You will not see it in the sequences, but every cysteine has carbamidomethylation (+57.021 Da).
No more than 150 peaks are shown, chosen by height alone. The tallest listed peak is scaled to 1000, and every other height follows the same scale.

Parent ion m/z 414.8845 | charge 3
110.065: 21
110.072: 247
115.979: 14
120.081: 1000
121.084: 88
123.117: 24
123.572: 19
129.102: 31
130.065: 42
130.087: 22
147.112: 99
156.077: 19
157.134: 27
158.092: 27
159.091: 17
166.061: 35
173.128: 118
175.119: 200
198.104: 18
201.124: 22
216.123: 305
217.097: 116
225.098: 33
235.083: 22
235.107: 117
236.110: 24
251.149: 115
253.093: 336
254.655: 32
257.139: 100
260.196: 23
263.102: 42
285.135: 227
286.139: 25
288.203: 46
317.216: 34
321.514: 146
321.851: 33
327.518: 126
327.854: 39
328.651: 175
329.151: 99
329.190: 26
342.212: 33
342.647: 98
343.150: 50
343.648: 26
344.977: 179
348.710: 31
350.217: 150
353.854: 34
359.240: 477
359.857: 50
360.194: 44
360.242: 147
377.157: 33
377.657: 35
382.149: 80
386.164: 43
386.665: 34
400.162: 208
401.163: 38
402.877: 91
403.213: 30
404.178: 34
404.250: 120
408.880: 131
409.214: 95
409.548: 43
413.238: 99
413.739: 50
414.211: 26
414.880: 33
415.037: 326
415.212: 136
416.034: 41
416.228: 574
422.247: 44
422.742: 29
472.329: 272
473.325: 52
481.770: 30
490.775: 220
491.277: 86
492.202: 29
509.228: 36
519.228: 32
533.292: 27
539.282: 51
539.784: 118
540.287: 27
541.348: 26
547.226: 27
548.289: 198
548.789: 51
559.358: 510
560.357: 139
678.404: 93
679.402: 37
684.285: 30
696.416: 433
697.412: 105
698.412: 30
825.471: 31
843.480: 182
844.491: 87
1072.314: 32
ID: FDHFHSLAIR (confidence 0.99)
Mods: none
Chemical formula: C58H83N17O14
Theoretical neutral mass: 1241.6305 Da
Share of listed intensity explained: 65%
From protein: RNA 5'-monophosphate methyltransferase (BCDIN3D, Q7Z5W3)
Protein positions: 218-227
Species: Homo sapiens
Measured neutral mass: 1241.632 Da
Peak identities:
m/z 110.072: Imm-H
m/z 120.081: Imm-F
m/z 121.084: Imm-F isotope
m/z 158.092: y1-NH3
m/z 173.128: SL-CO internal
m/z 175.119: y1
m/z 201.124: SL internal
m/z 225.098: HS internal
m/z 235.107: a2
m/z 236.110: a2 isotope
m/z 253.093: DH internal
m/z 257.139: HF-CO internal
m/z 263.102: b2
m/z 285.135: HF internal
m/z 286.139: HF internal isotope
m/z 288.203: y2
m/z 327.518: y8+++
m/z 327.854: y8+++ isotope
m/z 342.212: y3-NH3
m/z 342.647: b5++
m/z 343.150: b5++ isotope
m/z 343.648: b5++ 2nd isotope
m/z 348.710: y6++
m/z 359.240: y3
m/z 360.242: y3 isotope
m/z 377.157: b6-H2O++
m/z 382.149: b3-H2O
m/z 386.164: b6++
m/z 386.665: b6++ isotope
m/z 400.162: b3
m/z 401.163: b3 isotope
m/z 408.880: precursor-H2O+++
m/z 409.214: precursor-H2O+++ isotope
m/z 409.548: precursor-H2O+++ 2nd isotope
m/z 413.238: y7-H2O++
m/z 413.739: y7-H2O++ isotope
m/z 422.247: y7++
m/z 472.329: y4
m/z 481.770: y8-H2O++
m/z 490.775: y8++
m/z 491.277: y8++ isotope
m/z 509.228: HFHS internal
m/z 539.282: y9-H2O++
m/z 541.348: y5-H2O
m/z 547.226: b4
m/z 548.289: y9++
m/z 548.789: y9++ isotope
m/z 559.358: y5
m/z 560.357: y5 isotope
m/z 678.404: y6-H2O
m/z 679.402: y6-H2O isotope
m/z 684.285: b5
m/z 696.416: y6
m/z 825.471: y7-H2O
m/z 843.480: y7
m/z 844.491: y7 isotope

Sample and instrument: The sample material stems from Homo sapiens. Fragmentation mode: HCD.